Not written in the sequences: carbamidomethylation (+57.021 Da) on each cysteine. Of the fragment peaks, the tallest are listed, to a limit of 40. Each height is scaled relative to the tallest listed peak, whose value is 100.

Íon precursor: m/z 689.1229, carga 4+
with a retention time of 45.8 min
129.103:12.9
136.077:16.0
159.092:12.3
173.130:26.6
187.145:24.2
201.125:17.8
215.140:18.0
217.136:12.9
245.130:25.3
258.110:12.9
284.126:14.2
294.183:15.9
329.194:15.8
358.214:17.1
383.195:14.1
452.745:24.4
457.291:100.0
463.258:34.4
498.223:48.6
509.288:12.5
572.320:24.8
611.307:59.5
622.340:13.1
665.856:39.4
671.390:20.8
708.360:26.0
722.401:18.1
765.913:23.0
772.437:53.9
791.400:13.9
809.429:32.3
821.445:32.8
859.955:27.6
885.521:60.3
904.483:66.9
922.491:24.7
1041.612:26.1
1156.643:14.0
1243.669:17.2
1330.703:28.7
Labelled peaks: 129.103 y1-H2O; 173.130 SL-CO internal; 187.145 LT-CO internal; 201.125 SL internal; 215.140 LT internal; 284.126 PAD internal; 383.195 PADV internal; 457.291 y4; 498.223 PADVD internal; 572.320 y5; 611.307 b6; 622.340 y12^2; 665.856 y13^2; 671.390 y6; 708.360 b7; 722.401 y14^2; 765.913 y15^2; 772.437 y7; 809.429 y16^2; 821.445 b8; 859.955 y17^2; 885.521 y8; 904.483 b9-H2O; 922.491 b9; 1041.612 y10; 1156.643 y11; 1243.669 y12; 1330.703 y13
Peptide candidates:
  IPADVDPLTITSSLSSDGVLTVN[Deamidated]GPRK - confident
PTMs: deamidation on N23
Elemental formula: C119H201N31O43
Calculated monoisotopic mass: 2752.4495 Da
Error: +4.7 ppm
Cleavages seen: 17 of 26
Precursor neutral mass: 2752.462 Da

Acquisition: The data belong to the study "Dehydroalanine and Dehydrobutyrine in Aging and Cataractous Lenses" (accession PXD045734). Taxon: Homo sapiens. The study quantifies dehydroalanine and dehydrobutyrine modifications on human lens proteins as a function of donor age and age-related nuclear cataract. Lenses from donors of different age groups, with or without cataract, were dissected into regions and fractionated by solubility before label-free proteomics. The sample: material: lens fiber cells; extract: urea-insoluble fraction. Proteolysis: trypsin. How were the spectra acquired? On Q Exactive, using HCD.